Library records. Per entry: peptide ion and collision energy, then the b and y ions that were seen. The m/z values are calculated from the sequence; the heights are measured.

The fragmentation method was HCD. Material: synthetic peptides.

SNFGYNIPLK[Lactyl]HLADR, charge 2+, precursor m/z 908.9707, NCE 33
175.119 12 y1
202.082 13 b2
290.146 2 y2
349.151 4 b3
361.183 5 y3
406.172 4 b4
474.267 5 y4
511.293 6 y8++
569.235 1 b5
611.326 11 y5
683.278 2 b6
796.362 3 b7
808.433 2 y13++
811.442 6 y6
924.526 4 y7
1021.579 100 y8
1134.663 10 y9
1248.706 18 y10
1411.769 6 y11
1468.791 8 y12
1615.859 2 y13

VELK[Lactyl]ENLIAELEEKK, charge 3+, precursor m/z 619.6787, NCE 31
147.113 22 y1
229.118 2 b2
267.150 2 y4++
275.208 1 y2
323.692 6 y5++
342.202 5 b3
404.250 78 y3
449.748 2 b7++
506.290 1 b8++
533.293 63 y4
541.808 3 b9++
606.330 3 b10++
646.377 94 y5
658.359 4 y11++
662.872 1 b11++
758.417 10 y12++
775.420 100 y6
785.404 1 b6
791.914 1 b13++
855.962 1 b14++
879.480 1 y14++
898.488 3 b7
959.541 1 y8
1082.609 4 b9
1186.668 1 y10
1211.652 2 b10

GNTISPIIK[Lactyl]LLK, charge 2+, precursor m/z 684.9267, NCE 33
147.113 9 y1
172.072 24 b2
260.197 4 y2
273.119 48 b3
373.281 8 y3
386.203 3 b4
448.813 9 y7++
473.235 2 b5
492.329 3 y8++
573.397 21 y4
686.481 15 y5
799.565 6 y6
896.618 71 y7
983.650 100 y8
1096.734 19 y9
1197.782 3 y10

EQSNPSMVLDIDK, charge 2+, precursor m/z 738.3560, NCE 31
147.113 84 y1
258.108 50 b2
262.140 54 y2
345.140 4 b3
375.224 8 y3
490.251 32 y4
509.268 8 y9++
556.236 13 b5
566.289 26 y10++
603.335 42 y5
702.403 41 y6
833.444 24 y7
920.476 31 y8
1017.529 100 y9
1131.571 24 y10
1214.572 1 b11
1218.604 25 y11
1329.599 1 b12

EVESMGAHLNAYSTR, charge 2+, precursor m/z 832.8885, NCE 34
175.119 30 y1
229.118 26 b2
276.167 4 y2
358.161 10 b3
363.199 16 y3
445.193 8 b4
481.246 28 y8++
516.765 5 y9++
526.262 17 y4
545.275 17 y10++
597.299 19 y5
610.796 14 y11++
633.255 2 b6
654.312 28 y12++
704.292 4 b7
711.342 60 y6
718.833 21 y13++
768.367 5 y14++
824.426 61 y7
841.351 12 b8
954.435 5 b9
961.485 76 y8
1032.522 26 y9
1068.478 5 b10
1089.544 100 y10
1139.515 4 b11
1220.584 32 y11
1302.578 3 b12
1307.616 43 y12
1436.659 27 y13

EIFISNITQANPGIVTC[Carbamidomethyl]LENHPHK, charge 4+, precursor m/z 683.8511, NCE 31
147.113 12 y1
243.134 46 b2
284.172 7 y2
316.667 3 y5++
381.224 39 y3
390.202 27 b3
412.205 3 y10+++
501.258 22 y13+++
503.286 6 b4
517.745 2 y8++
518.283 6 y4
539.272 1 y14+++
568.269 15 y9++
590.318 3 b5
617.803 17 y10++
632.326 10 y5
702.856 6 y12++
704.361 11 b6
751.383 100 y13++
761.369 8 y6
808.404 23 y14++
817.445 10 b7
843.923 13 y15++
874.453 10 y7
907.952 5 y16++
918.493 2 b8
958.476 25 y17++
1015.018 1 y18++
1034.484 13 y8
1046.552 1 b9
1115.555 4 y20++
1117.589 2 b10
1135.531 35 y9
1234.600 26 y10
1347.684 3 y11
1404.705 6 y12
1501.758 13 y13
1698.906 1 b16

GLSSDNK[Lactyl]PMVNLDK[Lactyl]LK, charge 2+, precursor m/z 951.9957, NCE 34
147.113 5 y1
171.113 7 b2
258.145 7 b3
260.197 5 y2
460.313 13 y3
565.318 1 y9++
574.247 4 b6
575.340 12 y4
665.376 2 y10++
688.424 7 y5
774.363 7 b7
802.467 18 y6
901.535 8 y7
1032.576 6 y8
1129.629 100 y9
1329.745 7 y10
1443.788 3 y11
1558.815 2 y12

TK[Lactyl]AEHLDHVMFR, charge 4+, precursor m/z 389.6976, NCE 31
175.119 81 y1
187.108 5 b3++
227.118 41 y3++
276.652 12 y4++
302.171 24 b2
320.158 15 b5++
322.187 22 y2
345.181 21 y5++
352.180 51 y8+++
373.208 35 b3
418.873 29 y10+++
434.214 2 b7++
453.228 100 y3
459.237 5 y7++
485.578 27 y11+++
502.251 2 b4
502.743 9 b8++
552.296 40 y4
592.287 12 y9++
627.806 26 y10++
639.310 5 b5
804.382 14 y6
867.421 1 b7
917.466 3 y7

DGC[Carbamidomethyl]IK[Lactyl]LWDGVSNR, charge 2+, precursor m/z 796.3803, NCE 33
173.056 5 b2
175.119 44 y1
289.162 4 y2
376.194 20 y3
475.262 3 y4
530.742 2 b8++
532.284 64 y5
647.311 31 y6
833.390 100 y7
946.474 73 y8
1146.590 56 y9
1259.674 15 y10